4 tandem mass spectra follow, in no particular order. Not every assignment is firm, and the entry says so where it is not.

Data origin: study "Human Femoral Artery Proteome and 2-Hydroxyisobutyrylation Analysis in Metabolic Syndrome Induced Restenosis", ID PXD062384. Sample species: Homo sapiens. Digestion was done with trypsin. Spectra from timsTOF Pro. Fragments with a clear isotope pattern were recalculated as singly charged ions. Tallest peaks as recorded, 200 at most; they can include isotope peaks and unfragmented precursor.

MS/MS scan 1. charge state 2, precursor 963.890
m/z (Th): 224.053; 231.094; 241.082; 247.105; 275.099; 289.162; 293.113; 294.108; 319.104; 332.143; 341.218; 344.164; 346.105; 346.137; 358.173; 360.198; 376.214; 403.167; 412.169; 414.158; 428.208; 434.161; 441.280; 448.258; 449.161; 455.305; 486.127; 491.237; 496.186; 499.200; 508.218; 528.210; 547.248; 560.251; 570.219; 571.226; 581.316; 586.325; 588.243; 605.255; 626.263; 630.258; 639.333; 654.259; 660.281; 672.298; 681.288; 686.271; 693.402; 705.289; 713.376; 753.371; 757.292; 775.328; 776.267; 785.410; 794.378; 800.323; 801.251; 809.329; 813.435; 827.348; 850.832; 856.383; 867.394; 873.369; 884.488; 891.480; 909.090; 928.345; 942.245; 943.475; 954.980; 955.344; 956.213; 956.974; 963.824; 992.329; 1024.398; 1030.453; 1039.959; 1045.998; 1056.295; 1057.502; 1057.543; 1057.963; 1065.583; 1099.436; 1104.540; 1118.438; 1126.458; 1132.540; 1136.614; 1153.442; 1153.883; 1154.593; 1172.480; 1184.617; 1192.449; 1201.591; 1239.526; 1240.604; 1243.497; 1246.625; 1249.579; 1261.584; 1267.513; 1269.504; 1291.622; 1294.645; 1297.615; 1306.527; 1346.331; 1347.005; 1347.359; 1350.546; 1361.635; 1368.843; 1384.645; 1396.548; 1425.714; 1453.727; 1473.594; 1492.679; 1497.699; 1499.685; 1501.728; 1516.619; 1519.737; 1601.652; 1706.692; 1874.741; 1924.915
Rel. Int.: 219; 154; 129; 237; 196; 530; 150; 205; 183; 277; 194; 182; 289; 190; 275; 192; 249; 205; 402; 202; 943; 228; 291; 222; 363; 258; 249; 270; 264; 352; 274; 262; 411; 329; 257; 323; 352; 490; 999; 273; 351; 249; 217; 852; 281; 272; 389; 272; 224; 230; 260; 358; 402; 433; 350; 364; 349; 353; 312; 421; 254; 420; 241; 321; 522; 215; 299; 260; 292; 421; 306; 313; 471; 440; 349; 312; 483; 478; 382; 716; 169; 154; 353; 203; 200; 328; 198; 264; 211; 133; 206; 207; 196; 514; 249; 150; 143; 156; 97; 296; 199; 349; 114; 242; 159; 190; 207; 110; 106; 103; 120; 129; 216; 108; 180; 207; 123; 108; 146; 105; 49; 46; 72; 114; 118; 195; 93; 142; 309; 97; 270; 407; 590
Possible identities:
1. GQELC(+57.02)ADYSENTFTEY [0.50]
2. something else [0.50]
Peak annotations:
y3: 412.169
y5: 660.281
b4: 428.208
b5: 588.243
b9: 1024.398
b10: 1153.442
y2-H2O: 293.113
b5-NH3: 571.226
b7-NH3: 757.292
b12-H2O: 1350.546
a5: 560.251

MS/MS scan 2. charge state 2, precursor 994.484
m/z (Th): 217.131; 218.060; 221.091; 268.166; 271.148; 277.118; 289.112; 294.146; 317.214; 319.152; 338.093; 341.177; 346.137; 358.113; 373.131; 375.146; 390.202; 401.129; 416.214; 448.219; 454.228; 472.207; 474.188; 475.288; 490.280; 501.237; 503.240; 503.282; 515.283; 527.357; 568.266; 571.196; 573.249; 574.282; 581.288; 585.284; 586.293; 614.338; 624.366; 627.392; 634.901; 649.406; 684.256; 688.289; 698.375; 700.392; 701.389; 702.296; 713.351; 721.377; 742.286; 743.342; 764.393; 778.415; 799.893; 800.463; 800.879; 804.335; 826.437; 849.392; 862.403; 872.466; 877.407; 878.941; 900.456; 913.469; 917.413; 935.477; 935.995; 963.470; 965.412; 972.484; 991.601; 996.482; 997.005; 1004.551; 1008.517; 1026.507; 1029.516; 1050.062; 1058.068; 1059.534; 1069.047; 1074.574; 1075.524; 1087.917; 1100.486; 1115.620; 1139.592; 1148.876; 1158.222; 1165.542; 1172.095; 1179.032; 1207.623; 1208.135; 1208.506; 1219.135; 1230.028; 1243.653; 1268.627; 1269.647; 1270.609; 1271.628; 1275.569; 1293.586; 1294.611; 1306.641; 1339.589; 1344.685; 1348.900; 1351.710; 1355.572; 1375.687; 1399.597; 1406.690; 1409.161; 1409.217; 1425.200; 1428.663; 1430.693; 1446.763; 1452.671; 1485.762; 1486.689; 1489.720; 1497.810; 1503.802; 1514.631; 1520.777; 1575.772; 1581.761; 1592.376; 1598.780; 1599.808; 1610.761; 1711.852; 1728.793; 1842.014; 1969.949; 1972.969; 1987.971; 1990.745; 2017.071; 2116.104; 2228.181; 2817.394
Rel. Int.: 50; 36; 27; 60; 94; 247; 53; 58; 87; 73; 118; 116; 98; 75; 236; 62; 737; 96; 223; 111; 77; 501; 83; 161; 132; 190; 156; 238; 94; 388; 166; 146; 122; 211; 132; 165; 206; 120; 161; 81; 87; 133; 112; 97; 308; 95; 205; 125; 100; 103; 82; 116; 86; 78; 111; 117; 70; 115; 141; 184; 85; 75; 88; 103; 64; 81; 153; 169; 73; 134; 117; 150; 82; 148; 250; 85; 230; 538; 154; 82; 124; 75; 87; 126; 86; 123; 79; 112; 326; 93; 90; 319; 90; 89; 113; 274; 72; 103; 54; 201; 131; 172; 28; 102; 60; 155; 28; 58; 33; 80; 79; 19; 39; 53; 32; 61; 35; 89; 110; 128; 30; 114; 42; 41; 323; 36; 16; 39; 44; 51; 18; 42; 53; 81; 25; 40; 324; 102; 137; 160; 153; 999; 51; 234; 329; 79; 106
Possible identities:
1. FELLGC(+57.02)ELNGC(+57.02)AN(-17.03)PLGLK [0.60]
2. FELLGC(+57.02)ELN(-17.03)GC(+57.02)ANPLGLK [0.15]
3. something else [0.25]
The fragments leave the site open.
Peak annotations, assuming the first:
y3: 317.214
y5: 527.357
y6: 624.366
y10: 1026.507
y11: 1139.592
y12: 1268.627
y13: 1428.663
y14++: 743.342
y15: 1598.780
y15++: 799.893
y16: 1711.852
b2: 277.118
b3: 390.202
b4: 503.282
b7: 849.392
b11: 1293.586
b16: 1728.793
y9-NH3++: 448.219
y15-NH3: 1581.761
b11-H2O: 1275.569
prec: 1987.971
PLG internal: 268.166

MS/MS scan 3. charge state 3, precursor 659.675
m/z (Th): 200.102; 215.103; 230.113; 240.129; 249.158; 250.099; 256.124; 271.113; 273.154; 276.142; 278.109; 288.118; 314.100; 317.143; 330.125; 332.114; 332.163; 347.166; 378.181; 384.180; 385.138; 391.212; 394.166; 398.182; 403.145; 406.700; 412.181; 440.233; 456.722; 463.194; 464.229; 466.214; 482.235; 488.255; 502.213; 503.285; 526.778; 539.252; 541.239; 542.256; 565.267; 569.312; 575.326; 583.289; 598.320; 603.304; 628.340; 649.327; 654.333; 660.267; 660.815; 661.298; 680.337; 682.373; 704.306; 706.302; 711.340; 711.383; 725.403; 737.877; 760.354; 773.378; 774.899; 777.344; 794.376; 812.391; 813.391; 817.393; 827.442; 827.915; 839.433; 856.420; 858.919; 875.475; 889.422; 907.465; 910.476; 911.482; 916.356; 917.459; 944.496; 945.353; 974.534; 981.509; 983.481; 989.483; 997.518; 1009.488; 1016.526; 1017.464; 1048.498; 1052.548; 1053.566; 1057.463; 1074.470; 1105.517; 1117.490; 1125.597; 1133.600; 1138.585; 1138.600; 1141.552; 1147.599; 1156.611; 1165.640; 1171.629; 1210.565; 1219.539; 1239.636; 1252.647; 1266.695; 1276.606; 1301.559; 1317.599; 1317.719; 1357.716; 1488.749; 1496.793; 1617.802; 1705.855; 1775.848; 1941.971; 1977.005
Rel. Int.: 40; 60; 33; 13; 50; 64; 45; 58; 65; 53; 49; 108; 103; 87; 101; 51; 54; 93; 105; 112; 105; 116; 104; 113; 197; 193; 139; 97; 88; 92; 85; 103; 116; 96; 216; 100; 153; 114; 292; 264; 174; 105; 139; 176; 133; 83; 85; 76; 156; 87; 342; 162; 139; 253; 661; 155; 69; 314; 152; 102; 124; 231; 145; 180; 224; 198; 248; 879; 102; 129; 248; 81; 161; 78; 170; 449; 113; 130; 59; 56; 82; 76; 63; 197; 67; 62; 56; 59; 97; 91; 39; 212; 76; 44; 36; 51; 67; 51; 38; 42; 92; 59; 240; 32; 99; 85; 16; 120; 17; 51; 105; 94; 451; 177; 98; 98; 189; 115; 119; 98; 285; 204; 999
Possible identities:
1. QAAASAT(-18.01)QTIAAAQHAASTPK [0.55]
2. QAAAS(-18.01)ATQTIAAAQHAASTPK [0.10]
3. QAAASATQT(-18.01)IAAAQHAASTPK [0.10]
4. something else [0.25]
The fragments leave the site open.
Peak annotations, assuming the first:
y5: 503.285
y7: 711.383
y8: 839.433
y9: 910.476
y10: 981.509
y11: 1052.548
y11++: 526.778
y12: 1165.640
y13: 1266.695
y16++: 774.899
b2: 200.102
b7: 583.289
b8: 711.340
b9: 812.391
b13: 1138.600
b16++: 737.877
b17++: 773.378
y17-H2O: 1617.802
b5-NH3: 412.181
b6-H2O: 482.235
b7-H2O: 565.267
b9-H2O: 794.376
b10-H2O: 907.465
b19-NH3++: 858.919
prec: 1977.005
AAS internal: 230.113
y9 isotope: 911.482

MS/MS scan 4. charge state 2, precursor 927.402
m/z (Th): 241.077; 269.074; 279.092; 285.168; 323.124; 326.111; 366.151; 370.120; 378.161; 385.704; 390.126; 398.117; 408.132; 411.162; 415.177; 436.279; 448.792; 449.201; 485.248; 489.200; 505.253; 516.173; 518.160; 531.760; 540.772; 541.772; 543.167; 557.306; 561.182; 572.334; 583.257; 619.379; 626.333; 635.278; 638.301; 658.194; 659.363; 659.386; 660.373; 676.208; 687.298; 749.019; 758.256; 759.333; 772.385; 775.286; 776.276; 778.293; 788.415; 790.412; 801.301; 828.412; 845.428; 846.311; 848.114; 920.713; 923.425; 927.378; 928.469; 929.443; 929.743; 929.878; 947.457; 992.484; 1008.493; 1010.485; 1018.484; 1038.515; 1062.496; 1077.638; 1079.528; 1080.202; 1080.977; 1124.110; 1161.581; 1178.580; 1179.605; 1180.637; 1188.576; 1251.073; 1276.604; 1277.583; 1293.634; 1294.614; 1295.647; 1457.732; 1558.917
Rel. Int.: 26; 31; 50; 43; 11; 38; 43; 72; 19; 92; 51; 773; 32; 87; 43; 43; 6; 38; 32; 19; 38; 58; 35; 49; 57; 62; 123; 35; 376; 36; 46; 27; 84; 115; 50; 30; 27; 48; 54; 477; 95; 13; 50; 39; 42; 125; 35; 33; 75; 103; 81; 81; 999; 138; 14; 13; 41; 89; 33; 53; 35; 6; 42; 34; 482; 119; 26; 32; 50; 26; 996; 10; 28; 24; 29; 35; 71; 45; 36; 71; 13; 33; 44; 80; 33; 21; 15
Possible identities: unassigned